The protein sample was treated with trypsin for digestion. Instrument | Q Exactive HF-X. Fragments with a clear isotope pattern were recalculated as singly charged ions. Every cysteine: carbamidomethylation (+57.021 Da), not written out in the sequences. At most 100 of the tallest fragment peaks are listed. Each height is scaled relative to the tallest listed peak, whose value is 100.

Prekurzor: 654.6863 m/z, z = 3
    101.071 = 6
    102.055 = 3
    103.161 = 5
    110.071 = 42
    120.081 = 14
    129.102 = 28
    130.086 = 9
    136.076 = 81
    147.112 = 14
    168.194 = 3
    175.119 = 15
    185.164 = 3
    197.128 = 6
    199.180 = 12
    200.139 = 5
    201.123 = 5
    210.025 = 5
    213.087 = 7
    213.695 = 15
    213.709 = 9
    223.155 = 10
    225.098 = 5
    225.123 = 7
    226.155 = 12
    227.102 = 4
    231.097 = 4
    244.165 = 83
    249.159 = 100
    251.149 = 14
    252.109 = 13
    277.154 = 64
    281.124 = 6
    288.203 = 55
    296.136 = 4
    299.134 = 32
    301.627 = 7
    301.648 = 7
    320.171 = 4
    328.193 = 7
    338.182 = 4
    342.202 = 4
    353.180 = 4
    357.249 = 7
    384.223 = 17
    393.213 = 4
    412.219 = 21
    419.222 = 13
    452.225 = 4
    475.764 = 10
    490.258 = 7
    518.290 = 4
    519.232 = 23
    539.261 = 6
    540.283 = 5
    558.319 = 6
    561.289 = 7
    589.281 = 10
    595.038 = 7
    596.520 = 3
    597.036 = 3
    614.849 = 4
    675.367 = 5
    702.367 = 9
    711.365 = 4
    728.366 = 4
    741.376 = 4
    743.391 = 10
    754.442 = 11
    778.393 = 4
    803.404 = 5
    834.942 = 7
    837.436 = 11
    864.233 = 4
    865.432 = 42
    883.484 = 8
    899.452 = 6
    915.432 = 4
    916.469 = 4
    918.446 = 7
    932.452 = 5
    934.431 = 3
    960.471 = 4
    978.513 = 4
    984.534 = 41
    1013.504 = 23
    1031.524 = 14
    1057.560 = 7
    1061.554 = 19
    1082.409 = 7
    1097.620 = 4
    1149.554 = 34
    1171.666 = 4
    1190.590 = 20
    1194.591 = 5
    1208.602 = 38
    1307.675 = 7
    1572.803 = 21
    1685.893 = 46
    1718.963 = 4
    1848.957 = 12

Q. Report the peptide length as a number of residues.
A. It contains 17 residues.

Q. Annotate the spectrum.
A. 147.112 y1 +K; 244.165 y2 +P; 357.249 y3 +L; 558.319 y5 +SN; 328.193 y6++ +P; 754.442 y7 +V; 883.484 y8 +E; 984.534 y9 +T; 1097.620 y10 +L; 743.391 y13++ +HNH; 1572.803 y14 +S; 1685.893 y15 +L; 1848.957 y16 +Y; 277.154 b2 +LY; 728.366 b6; 865.432 b7 +H; 978.513 b8 +L; 540.283 b9++ +T; 1208.602 b10 +E; 1307.675 b11 +V; 803.404 b14++ +PSN; 129.102 y1-H2O; 130.086 y1-NH3; 226.155 y2-H2O; 778.393 y14-NH3++; 834.942 y15-NH3++; 916.469 y16-NH3++; 1061.554 b9-H2O; 1190.590 b10-H2O; 249.159 a2; 837.436 a7; 197.128 int. VP; 201.123 int. LS; 213.087 int. TE-H2O; 223.155 int. HL-CO; 225.098 int. SH; 231.097 int. TE; 251.149 int. HL; 252.109 int. HN; 281.124 int. PSN-H2O; 299.134 int. PSN; 320.171 int. LSH-H2O; 338.182 int. LSH; 412.219 int. PSNL; 452.225 int. LSHN; 102.055 imm. E; 110.071 imm. H; 136.076 imm. Y

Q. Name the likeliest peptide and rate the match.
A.
#1 LYLSHNHLTEVPSNLPK, probability 99%

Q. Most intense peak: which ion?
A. m/z 249.159 is a2: the first 2 residues (LY), charge 1+, minus CO.